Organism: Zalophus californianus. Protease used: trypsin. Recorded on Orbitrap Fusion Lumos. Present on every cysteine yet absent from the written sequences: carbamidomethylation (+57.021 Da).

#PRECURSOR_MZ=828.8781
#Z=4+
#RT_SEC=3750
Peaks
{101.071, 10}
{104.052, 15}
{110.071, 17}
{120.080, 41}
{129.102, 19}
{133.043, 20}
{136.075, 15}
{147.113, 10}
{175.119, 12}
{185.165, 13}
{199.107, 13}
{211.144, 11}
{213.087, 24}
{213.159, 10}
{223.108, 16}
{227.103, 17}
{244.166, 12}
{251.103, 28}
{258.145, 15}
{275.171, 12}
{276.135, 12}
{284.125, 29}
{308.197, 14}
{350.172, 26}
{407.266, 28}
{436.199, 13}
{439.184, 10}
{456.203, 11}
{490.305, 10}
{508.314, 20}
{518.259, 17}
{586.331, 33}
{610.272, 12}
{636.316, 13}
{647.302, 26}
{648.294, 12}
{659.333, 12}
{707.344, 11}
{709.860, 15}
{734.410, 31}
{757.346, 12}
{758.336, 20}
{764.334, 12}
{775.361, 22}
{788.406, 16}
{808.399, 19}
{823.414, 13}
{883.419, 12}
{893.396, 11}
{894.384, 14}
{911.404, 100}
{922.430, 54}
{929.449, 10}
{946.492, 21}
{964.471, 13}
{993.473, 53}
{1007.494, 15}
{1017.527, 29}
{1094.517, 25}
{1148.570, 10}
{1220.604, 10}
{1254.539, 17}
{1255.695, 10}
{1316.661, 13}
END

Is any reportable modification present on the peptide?
No, none to report.

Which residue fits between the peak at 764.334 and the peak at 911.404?
Difference 147.070, in line with phenylalanine (F) (residue mass 147.068).

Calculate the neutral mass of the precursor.
It is 3311.483 Da, since (m/z − 1.00728) × 4 gives that value.

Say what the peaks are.
ion	m/z
imm. Q	101.071
imm. M	104.052
imm. H	110.071
imm. F	120.080
y1-18	129.102
imm. C(cam)	133.043
y1	147.113
int. LV-28	185.165
int. TP	199.107
int. PL	211.144
int. PD	213.087
int. LV	213.159
int. PE	227.103
y2-17	258.145
y2	275.171
int. FQ	276.135
int. PDA	284.125
int. PPL	308.197
int. PPLV	407.266
int. PEPD	439.184
b8(2+)	456.203
int. PPLVT	508.314
y4	518.259
y5	647.302
b12(2+)	659.333
b13(2+)	709.860
y6-18	757.346
y6-17	758.336
b7	764.334
y6	775.361
b8-18	893.396
b8-17	894.384
b8	911.404
y7	922.430
b18(2+)	964.471
y8	993.473
y9	1094.517
y10	1254.539

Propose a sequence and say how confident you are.
#1 HKDDNPGFPPLVTPEPDAMCTAFQENEQK - very strong

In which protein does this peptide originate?
Albumin (ALB, A0A6J2DJK1), residues 129 to 157.

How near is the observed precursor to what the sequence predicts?
A theoretical m/z of 828.8789 puts the error at -0.9 ppm.